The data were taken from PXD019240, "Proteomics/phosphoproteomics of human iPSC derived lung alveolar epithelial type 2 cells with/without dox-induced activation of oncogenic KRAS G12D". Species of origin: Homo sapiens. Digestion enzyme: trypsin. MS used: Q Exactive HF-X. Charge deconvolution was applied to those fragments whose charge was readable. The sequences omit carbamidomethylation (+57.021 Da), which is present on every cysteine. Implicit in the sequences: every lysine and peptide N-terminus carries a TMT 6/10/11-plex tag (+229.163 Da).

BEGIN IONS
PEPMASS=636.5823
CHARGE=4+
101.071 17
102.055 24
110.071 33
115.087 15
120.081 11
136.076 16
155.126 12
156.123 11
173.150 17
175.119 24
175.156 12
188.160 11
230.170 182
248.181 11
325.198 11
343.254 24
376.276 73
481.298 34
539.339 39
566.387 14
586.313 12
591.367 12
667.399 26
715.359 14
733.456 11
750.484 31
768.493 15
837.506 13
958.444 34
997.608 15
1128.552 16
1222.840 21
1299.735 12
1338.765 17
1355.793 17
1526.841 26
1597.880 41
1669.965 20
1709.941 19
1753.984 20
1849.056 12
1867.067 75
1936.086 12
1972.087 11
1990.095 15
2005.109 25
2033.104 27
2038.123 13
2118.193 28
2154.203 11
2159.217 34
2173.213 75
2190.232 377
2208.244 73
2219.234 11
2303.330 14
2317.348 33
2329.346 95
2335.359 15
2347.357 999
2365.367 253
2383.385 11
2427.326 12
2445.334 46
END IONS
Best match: LS[+79.9663]SLRAS[+79.9663]TSKSESSQK, probability 0.20; else LS[+79.9663]S[+79.9663]LRASTSKSESSQK, probability 0.15; else LS[+79.9663]SLRAST[+79.9663]SKSESSQK, probability 0.15; else LSS[+79.9663]LRAS[+79.9663]TSKSESSQK, probability 0.10
The doubt is over which residue is modified.
Matched peaks (best match): 101.071 imm. Q | 102.055 imm. E | 230.170 whole tag | 343.254 b1 | 376.276 y1 | 591.367 y3 | 768.493 b5-H3PO4 | 1338.765 y8 | 1849.056 y13-H3PO4 | 1936.086 y14-H3PO4